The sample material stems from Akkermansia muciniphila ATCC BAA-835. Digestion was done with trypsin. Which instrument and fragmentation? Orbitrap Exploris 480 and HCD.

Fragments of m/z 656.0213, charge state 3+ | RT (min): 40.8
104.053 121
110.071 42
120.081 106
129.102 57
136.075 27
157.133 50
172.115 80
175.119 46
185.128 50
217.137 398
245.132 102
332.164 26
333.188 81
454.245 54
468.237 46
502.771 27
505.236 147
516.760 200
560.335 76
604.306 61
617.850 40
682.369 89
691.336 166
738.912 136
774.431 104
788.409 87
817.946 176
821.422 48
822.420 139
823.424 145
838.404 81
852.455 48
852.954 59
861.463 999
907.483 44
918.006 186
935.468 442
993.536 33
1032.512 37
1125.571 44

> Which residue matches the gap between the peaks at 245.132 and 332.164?
The difference is 87.032, which corresponds to serine (S), residue mass 87.032.

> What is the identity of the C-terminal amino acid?
It is arginine (R).

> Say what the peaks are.
861.463 [y15++]; 217.137 [a2]; 918.006 [y16++]; 817.946 [y14++]; 738.912 [y12++]; 104.053 [imm. M]; 120.081 [imm. F]; 774.431 [y13++]; 245.132 [b2]; 682.369 [y11++]; 560.335 [y9++]; 852.954 [y15-NH3++]; 157.133 [internal AL-CO]; 185.128 [internal AL]; 852.455 [y15-H2O++]; 175.119 [y1]; 617.850 [y10++]; 332.164 [b3]

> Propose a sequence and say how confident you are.
MLSSALEDTLRLFGKER - 99%
Another precursor seems to contribute: FILHYNFPPFSVGDTGR/3 at m/z 656.33, with 333.188 [y3]; 505.236 [y5]; 604.306 [y6]; 691.336 [y7]; 788.409 [b6]; 838.404 [y8]; 1032.512 [y10]